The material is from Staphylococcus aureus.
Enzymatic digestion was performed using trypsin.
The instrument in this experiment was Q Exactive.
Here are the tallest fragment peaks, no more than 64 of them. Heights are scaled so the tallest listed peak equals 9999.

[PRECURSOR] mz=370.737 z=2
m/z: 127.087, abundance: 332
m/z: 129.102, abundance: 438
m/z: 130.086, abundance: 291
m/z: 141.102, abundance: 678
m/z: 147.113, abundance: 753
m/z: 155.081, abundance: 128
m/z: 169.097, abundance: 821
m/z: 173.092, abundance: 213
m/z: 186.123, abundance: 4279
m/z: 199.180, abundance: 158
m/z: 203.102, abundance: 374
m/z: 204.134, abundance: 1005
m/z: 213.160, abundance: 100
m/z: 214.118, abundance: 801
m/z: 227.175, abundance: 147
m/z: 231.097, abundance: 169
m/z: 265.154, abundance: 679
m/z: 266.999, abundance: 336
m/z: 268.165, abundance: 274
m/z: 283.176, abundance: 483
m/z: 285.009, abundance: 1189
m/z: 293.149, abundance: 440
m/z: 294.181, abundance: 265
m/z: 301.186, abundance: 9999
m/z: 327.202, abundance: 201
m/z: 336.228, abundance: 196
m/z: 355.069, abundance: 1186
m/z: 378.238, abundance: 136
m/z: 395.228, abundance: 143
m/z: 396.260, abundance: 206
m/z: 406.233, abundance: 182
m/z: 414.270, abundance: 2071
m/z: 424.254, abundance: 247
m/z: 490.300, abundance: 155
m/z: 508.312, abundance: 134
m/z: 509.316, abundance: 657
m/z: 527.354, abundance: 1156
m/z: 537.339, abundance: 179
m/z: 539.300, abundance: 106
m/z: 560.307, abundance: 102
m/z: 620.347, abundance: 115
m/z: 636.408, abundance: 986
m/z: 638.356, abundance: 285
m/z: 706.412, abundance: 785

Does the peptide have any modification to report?
None to report.

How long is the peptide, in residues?
Length: 7 residues.

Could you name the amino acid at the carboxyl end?
K, that is, lysine.

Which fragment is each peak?
y1 147.113
y2 204.134
y3 301.186
y4 414.270
y5 527.354
b2 214.118
b3 327.202
b5 537.339
y1-H2O 129.102
y1-NH3 130.086
y3-H2O 283.176
y4-H2O 396.260
a2 186.123
int PG-CO 127.087
int PG 155.081
int II-CO 199.180
int VI 213.160
int II 227.175
int IPG 268.165

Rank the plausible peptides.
{"NVIIPGK": 0.99}

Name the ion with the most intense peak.
mz=301.186; ion=y3; description=the last 3 residues (PGK), charge 1+

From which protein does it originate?
Beta sliding clamp (dnaN, P0A024), residues 200 to 206; it is shared, with other genes numbering 1.

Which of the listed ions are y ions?
y1, y2, y3, y4 and y5.